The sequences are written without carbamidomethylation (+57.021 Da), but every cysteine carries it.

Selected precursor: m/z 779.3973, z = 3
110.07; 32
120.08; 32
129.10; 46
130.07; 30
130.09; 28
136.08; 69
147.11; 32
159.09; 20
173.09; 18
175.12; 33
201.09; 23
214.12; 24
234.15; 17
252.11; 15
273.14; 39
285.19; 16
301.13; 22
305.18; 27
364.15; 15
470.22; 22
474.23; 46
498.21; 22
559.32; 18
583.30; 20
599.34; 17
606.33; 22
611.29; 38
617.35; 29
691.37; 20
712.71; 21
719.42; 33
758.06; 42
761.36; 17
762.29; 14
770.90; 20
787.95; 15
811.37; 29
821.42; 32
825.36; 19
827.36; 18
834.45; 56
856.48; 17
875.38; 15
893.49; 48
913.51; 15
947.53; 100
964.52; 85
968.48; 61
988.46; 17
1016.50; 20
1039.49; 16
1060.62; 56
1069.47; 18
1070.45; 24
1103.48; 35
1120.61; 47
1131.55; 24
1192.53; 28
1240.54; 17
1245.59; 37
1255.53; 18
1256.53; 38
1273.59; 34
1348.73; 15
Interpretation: AEYM(ox)NHLIDIGVAGFRLDASK
ID confidence: about even, 50%
Could also be: AEYM(ox)NHLIDIGVAGFRIDASK - about even, 50%
Observed mass: 2335.170 Da
Explained peaks (first sequence):
mz,ion
110.07,imm(H)
120.08,imm(F)
129.10,y1-H2O
130.09,y1-NH3
136.08,imm(Y)
147.11,y1
173.09,a2
201.09,b2
234.15,y2
305.18,y3
364.15,b3
617.35,y12²⁺
712.71,y19³⁺
758.06,p-CH4SO³⁺
762.29,b6
787.95,y15²⁺
856.48,y16²⁺
875.38,b7
893.49,y8
913.51,y17²⁺
964.52,y9
988.46,b8
1016.50,b18²⁺
1039.49,b9-CH4SO
1103.48,b9
1120.61,y11
1245.59,a11
1273.59,b11
1348.73,y13

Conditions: The sample is from Homo sapiens. Recorded for this sample: material: stimulated saliva; extract: LysC and trypsin digest; method: nano-LC C18 reversed phase, Q Exactive HF, top12 DDA HCD. The method of fragmentation was HCD.